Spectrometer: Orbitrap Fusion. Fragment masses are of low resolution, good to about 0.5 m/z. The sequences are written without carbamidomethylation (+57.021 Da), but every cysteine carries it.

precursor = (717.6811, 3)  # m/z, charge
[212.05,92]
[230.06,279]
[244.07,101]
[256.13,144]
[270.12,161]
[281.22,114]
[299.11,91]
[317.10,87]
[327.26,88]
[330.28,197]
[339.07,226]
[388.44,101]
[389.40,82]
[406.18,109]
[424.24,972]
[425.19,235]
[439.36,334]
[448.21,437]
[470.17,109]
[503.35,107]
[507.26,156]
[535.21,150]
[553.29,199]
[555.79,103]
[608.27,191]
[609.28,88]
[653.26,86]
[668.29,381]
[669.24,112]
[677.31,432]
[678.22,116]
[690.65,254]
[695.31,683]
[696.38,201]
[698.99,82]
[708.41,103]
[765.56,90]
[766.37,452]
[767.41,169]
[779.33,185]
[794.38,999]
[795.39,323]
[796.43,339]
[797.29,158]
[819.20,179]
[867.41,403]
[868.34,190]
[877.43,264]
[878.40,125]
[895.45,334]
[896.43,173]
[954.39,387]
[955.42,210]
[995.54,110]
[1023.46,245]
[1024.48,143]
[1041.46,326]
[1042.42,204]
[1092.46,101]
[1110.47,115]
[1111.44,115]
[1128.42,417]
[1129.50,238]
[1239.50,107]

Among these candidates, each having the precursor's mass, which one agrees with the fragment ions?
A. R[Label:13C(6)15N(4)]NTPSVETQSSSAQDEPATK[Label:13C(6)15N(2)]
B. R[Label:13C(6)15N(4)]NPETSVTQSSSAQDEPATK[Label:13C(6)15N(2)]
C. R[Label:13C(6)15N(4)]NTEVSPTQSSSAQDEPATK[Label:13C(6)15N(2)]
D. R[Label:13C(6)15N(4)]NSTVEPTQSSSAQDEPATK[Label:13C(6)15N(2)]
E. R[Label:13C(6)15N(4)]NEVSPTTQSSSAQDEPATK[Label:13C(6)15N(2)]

B.

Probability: 99%
Matched peaks: y2 256.13, y3 327.26, y4 424.24, y5 553.29, y6 668.29, y7 796.43, y8 867.41, y9 954.39, y10 1041.46, y11 1128.42, b2 281.22, b4 507.26, b5 608.27, b6 695.31, b7 794.38, b8 895.45, b8(2+) 448.21, b9 1023.46, y4-H2O 406.18, y7-NH3 779.33, y11-NH3 1111.44, y12-NH3 1239.50, b6-H2O 677.31, b8-H2O 877.43, a7 766.37, a9 995.54, b10(2+) or y11-H2O(2+) 555.79, b10 or y11-H2O 1110.47, y4 iso1 425.19, b5 iso1 609.28, y6 iso1 669.24, b6-H2O iso1 678.22, b6 iso1 696.38, b7 iso1 795.39, y7 iso1 797.29, y8 iso1 868.34, b8 iso1 896.43, y9 iso1 955.42, b9 iso1 1024.48, y10 iso1 1042.42, y11 iso1 1129.50